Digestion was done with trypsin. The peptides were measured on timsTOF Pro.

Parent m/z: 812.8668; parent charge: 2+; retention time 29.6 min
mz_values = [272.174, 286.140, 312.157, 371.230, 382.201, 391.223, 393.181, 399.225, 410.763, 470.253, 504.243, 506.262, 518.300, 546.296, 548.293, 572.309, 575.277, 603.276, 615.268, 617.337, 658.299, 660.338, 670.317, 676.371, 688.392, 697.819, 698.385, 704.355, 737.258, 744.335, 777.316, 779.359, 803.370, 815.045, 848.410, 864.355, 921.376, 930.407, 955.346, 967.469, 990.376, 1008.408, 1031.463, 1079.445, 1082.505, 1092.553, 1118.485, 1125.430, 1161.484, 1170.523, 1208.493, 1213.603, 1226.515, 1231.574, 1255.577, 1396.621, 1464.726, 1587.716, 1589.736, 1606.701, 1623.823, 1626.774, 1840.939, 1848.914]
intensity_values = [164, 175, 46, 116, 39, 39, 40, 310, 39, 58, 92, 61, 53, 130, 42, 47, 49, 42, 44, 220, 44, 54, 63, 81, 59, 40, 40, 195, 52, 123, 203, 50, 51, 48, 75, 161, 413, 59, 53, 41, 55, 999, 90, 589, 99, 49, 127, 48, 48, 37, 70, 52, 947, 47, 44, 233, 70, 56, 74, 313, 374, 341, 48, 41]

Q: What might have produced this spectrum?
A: DLGIFASGSC(pam)TDDPR (90%)

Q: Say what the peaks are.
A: 1008.408 (y9), 1226.515 (y11), 1079.445 (y10), 921.376 (y8), 399.225 (b4), 1396.621 (y13), 617.337 (b6), 777.316 (y6), 286.140 (b3), 272.174 (y2), 864.355 (y7), 546.296 (b5), 371.230 (a4), 848.410 (b9), 1208.493 (y11-H2O), 518.300 (a5), 603.276 (y5)

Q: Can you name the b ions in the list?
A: b3, b4, b5, b6 and b9.

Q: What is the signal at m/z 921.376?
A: The peak at m/z 921.376 is y8: the last 8 residues (GSCTDDPR), charge 1+.

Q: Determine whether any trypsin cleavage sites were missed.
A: No site was missed.